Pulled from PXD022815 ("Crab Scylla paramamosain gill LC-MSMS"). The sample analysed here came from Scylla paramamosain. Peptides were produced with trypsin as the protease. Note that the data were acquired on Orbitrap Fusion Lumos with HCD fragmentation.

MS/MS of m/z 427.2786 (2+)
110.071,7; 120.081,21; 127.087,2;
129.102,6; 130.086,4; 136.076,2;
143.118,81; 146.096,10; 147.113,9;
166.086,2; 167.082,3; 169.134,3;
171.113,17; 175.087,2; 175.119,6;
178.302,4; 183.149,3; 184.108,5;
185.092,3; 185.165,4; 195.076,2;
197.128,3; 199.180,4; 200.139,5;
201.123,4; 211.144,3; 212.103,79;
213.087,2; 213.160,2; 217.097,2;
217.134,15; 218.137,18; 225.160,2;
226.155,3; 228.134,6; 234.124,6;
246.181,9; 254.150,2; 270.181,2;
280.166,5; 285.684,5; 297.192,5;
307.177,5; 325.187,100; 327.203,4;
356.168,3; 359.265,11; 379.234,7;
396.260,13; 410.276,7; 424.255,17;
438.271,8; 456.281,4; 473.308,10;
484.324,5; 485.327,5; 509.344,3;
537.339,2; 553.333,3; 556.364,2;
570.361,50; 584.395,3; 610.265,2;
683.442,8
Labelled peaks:
- y1 +K, 147.113
- y2 +V, 246.181
- y3 +L, 359.265
- y4 +N, 473.308
- y5 +P, 570.361
- y5++, 285.684
- y6 +I, 683.442
- b2 +GI, 171.113
- y1-H2O, 129.102
- y1-NH3, 130.086
- y4-NH3, 456.281
- y5-NH3, 553.333
- a2, 143.118
- internal IPN, 325.187
- internal NLV, 327.203
- internal PNLV, 424.255
- internal IIPN, 438.271
Proposed peptides:
1) GIIPNLVK [99%]
Modifications: none
Molecular formula: C40H72N10O10
Monoisotopic mass: 852.5433 Da
Precursor mass error: -0.8 ppm
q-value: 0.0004
Stretches of unproven order: G1-I2